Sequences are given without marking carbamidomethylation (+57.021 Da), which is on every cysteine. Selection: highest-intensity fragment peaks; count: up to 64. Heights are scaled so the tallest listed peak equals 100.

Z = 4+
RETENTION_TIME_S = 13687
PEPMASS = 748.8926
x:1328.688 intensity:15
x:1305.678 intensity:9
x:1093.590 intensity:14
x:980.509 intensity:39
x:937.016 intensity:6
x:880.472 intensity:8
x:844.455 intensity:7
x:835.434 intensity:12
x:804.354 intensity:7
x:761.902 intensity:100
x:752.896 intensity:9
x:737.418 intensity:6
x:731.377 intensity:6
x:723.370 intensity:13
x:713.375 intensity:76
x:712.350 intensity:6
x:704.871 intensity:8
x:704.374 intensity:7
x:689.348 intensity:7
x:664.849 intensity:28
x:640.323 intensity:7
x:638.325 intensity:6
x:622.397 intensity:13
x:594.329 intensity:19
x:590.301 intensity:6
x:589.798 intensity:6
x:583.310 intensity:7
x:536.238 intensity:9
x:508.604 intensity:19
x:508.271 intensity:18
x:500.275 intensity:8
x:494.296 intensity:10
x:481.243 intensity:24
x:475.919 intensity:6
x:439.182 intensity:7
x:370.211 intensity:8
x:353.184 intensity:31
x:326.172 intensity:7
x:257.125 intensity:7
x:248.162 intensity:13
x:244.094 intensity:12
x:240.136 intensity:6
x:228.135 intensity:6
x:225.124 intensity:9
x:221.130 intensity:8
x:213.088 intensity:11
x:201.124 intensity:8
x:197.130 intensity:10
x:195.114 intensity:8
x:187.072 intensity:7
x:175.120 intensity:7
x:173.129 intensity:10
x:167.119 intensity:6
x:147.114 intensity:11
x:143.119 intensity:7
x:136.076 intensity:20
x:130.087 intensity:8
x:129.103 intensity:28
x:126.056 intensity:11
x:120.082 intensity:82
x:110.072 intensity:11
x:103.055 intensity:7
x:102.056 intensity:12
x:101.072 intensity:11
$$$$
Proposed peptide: [Gln->pyro-Glu]-QLQQLEKELETFPPPEDLHDKFVTK - 99%
Modified residues: cyclisation to pyroglutamate on the N-terminus | Formula: C137H210N32O43 | Precursor mass error: +6.1 ppm | Share of listed intensity explained: 80% | Backbone bonds with an ion: 16 of 24 | Protein: Protein diaphanous homolog 3 (DIAPH3, Q9NSV4) | Protein positions: 928-952 | Organism: Homo sapiens | Observed mass: 2991.541 Da | Stretches of unproven order: Q1-L2, K7-E8, E10-T11, P15-H19, F22-V23
Peaks accounted for: 761.902 = y13^2 | 120.082 = immonium F | 713.375 = y12^2 | 980.509 = b8 | 353.184 = b3 | 129.103 = y1-H2O | 664.849 = y11^2 | 481.243 = b4 | 594.329 = b5 | 508.604 = y13^3 isotope | 508.271 = y13^3 | 1328.688 = y11 | 1093.590 = b9 | 248.162 = y2 | 622.397 = y5 | 723.370 = b6 | 102.056 = immonium E | 835.434 = y14^2 | 110.072 = immonium H | 101.072 = immonium Q | 147.114 = y1 | 197.130 = a2 | 173.129 = int(VT-CO) | 494.296 = y4 | 536.238 = int(PPPED) | 1305.678 = b11-H2O | 752.896 = y13-H2O^2 | 225.124 = b2 | 195.114 = int(PP) | 704.871 = y12-H2O^2 isotope | 370.211 = int(LQQ) | 130.087 = y1-NH3 | 500.275 = int(LEKE) | 201.124 = int(VT) | 704.374 = y12-H2O^2 | 257.125 = int(QQ) | 439.182 = int(PPED) | 167.119 = int(PP-CO) | 737.418 = y6 | 475.919 = y12^3

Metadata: The specimen is from Homo sapiens. Protease for the digest: trypsin. Fragmentation by HCD.